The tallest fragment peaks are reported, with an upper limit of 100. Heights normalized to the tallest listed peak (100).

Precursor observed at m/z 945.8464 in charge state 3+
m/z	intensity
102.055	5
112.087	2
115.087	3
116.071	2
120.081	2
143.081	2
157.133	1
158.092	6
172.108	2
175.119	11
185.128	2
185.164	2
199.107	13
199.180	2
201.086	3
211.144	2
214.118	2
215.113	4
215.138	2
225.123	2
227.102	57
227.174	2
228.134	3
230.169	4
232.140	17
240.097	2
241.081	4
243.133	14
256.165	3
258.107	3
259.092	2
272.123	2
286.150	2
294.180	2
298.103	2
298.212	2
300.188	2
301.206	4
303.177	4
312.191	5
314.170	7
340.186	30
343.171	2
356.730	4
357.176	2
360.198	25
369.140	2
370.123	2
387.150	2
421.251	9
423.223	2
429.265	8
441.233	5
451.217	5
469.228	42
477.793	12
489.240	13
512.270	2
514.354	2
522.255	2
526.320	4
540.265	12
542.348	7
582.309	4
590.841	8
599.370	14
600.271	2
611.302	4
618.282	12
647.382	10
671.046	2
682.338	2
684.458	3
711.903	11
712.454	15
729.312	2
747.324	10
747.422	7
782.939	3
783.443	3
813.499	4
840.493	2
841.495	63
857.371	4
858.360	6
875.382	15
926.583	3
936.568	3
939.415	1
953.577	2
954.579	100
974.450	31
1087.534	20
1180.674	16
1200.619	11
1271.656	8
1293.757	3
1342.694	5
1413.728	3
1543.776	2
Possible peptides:
1) [+229.1629]-AQLGLELPELEAAALLVQEEEGAGR, probability 99%
Mods: a TMT 6/10/11-plex tag on the N-terminus; Molecular formula: C121[13C]4H208N31[15N]O42; Error: -1.9 ppm; Share of listed intensity explained: 86%; Bond coverage: 23 of 24; Neutral mass: 2834.517 Da
Peak annotations:
ion	m/z
b7	954.579
b6	841.495
int PE	227.102
int ELPE	469.228
y9	974.450
int ELP	340.186
y4	360.198
y10	1087.534
y2	232.140
b9	1180.674
y8	875.382
b5	712.454
b4	599.370
int LE	243.133
int PE-CO	199.107
y5	489.240
int PELEA	540.265
y6	618.282
y11	1200.619
y1	175.119
y7	747.324
y12	1271.656
b2	429.265
int LEA	314.170
b3	542.348
y8-NH3	858.360
y1-NH3	158.092
y13	1342.694
Imm-E	102.055
a6	813.499
int EE-H2O	241.081
int PELEAA	611.302
y8-H2O	857.371
y2-NH3	215.113
y3	303.177
b1	301.206
intact tag	230.169
y14	1413.728
b7-H2O	936.568
int QE	258.107
int VQ	228.134
int AAL	256.165
a5	684.458
int EA	201.086
int AA-CO	115.087
a7	926.583
b10	1293.757
int EAA	272.123
int AAA	214.118
int LL	227.174
y7-H2O	729.312
int AL	185.128
int LE-CO	215.138
int LL-CO	199.180
int AA	143.081
Imm-R-NH3	112.087
int ALL	298.212
y6-H2O	600.271
int EE	259.092
int QEE-H2O	369.140
int QEE	387.150
a3	514.354
int LE-H2O	225.123
y4-NH3	343.171
int QE-H2O	240.097
y3-NH3	286.150
int VQE	357.176
int LP	211.144
int AL-CO	157.133

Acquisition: The sample was sourced from Mus musculus. Experimental condition: material: CD4+ T cell blasts; extract: streptavidin affinity purification; mixed: p110δ-AviTag vs control pull-down, unstimulated vs TCR-stimulated. Proteolysis: trypsin. Acquired on Q Exactive Plus with HCD.